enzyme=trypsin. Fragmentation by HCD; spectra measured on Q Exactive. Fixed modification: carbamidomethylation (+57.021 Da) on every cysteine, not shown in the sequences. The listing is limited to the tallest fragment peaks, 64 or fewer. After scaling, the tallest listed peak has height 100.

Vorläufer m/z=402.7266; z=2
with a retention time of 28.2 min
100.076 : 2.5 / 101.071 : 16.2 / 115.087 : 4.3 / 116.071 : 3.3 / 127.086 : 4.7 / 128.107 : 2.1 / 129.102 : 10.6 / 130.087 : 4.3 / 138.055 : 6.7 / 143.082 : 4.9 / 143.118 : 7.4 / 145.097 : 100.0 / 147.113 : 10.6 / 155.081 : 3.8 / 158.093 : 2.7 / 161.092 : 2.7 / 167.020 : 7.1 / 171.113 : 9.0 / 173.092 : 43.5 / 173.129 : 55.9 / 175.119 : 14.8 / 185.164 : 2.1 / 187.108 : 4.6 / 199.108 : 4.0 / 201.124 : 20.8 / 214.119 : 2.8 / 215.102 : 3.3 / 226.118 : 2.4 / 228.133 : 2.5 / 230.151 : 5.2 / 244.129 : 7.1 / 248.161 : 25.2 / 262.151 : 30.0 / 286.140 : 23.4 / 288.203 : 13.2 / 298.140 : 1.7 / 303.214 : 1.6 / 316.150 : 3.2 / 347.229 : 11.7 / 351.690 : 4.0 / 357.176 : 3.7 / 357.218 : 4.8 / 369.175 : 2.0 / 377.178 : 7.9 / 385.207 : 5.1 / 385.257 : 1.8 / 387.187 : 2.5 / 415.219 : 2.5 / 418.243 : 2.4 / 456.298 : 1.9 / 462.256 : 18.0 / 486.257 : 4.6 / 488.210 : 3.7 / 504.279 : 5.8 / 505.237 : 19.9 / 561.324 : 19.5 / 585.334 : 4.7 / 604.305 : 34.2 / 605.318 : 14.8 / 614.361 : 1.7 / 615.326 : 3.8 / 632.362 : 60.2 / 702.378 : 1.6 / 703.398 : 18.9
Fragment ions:
147.113: y1
248.161: y2
347.229: y3
462.256: y4
561.324: y5
632.362: y6
703.398: y7
173.092: b2
244.129: b3
129.102: y1-18
130.087: y1-17
230.151: y2-18
155.081: b2-18
226.118: b3-18
145.097: a2
115.087: AA-28 internal
143.082: AA internal
143.118: AV-28 internal
171.113: AV internal
173.129: VT-28 internal
187.108: VD-28 internal
201.124: VT internal
215.102: VD internal
286.140: AVD internal
298.140: DVT-18 internal
316.150: DVT internal
357.176: AAVD internal
385.207: AVDV internal
415.219: VDVT internal
What it could be:
1. TAAVDVTK (99%)
Modified residues: none
Molecular formula: C34H61N9O13
Monoisotopic mass: 803.4389 Da
Error: -0.3 ppm
Explained intensity: 67%
Bonds covered: 7 of 7